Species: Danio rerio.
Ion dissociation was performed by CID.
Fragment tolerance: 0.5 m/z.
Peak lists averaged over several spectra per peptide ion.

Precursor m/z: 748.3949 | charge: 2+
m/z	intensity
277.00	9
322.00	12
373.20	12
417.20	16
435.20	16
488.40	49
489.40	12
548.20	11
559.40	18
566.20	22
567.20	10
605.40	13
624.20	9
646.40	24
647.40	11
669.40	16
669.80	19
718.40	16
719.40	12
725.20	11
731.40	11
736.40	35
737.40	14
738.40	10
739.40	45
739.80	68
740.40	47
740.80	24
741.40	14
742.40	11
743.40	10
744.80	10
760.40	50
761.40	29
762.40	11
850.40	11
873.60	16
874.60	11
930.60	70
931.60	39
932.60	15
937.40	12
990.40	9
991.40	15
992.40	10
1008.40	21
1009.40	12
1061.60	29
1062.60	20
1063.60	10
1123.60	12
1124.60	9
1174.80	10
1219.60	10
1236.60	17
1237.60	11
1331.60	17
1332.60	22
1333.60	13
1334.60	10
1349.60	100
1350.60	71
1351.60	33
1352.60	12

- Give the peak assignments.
  373.20	y3
488.40	y4
559.40	y5
646.40	y6
760.40	y7
873.60	y8
930.60	y9
1061.60	y10
1174.80	y11
669.40	y12²⁺
435.20	b4
566.20	b5
736.40	b7
850.40	b8
937.40	b9
1008.40	b10
1123.60	b11
1236.60	b12
1349.60	b13
417.20	b4-H2O
548.20	b5-H2O
718.40	b7-H2O
990.40	b10-H2O
991.40	b10-NH3
1219.60	b12-NH3
1331.60	b13-H2O
1332.60	b13-NH3
739.80	parent-H2O²⁺
489.40	y4 13C
567.20	b5 13C
647.40	y6 13C
737.40	b7 13C
761.40	y7 13C
874.60	y8 13C
931.60	y9 13C
992.40	b10-NH3 13C
1009.40	b10 13C
1062.60	y10 13C
1124.60	b11 13C
1237.60	b12 13C
1333.60	b13-NH3 13C
1350.60	b13 13C

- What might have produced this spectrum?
  SAYLMGLNSADLIK
Estimated confidence: 0.99
Also possible: none found

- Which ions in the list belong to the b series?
  b4, b5, b7, b8, b9, b10, b11, b12 and b13.